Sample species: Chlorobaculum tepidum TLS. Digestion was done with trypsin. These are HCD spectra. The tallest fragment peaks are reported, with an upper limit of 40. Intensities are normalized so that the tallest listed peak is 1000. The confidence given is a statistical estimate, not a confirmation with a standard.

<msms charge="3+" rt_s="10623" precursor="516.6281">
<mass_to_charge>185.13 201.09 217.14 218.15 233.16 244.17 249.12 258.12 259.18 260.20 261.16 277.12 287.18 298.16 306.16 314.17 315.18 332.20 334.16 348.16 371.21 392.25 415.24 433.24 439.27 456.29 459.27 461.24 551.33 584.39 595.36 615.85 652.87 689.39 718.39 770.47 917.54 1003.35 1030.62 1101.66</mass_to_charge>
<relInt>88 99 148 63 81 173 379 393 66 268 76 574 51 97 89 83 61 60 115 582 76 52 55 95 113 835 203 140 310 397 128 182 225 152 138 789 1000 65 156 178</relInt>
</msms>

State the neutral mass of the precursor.
The m/z less the proton mass (1.00728), all multiplied by 3, is 1546.862 Da.

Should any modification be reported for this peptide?
No, there is none to report.

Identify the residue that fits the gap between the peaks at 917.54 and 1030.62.
Here the gap is 113.08, a match for leucine or isoleucine (L/I) with its residue mass of 113.08.

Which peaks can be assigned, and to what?
185.13 (internal AI); 201.09 (internal EA); 233.16 (internal IF-CO); 249.12 (internal FE-CO); 261.16 (internal IF); 277.12 (internal FE); 306.16 (internal FW-CO); 314.17 (internal EAI); 315.18 (internal WK); 332.20 (internal AIF); 334.16 (internal FW); 348.16 (internal FEA); 439.27 (y4-NH3); 456.29 (y4); 459.27 (y7^2); 461.24 (internal IFEA); 551.33 (y9^2); 584.39 (y5); 615.85 (y10^2); 689.39 (y11^2); 770.47 (y6); 917.54 (y7); 1030.62 (y8); 1101.66 (y9)

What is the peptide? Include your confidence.
GIFEAIFWKPAIR
Conf.: firm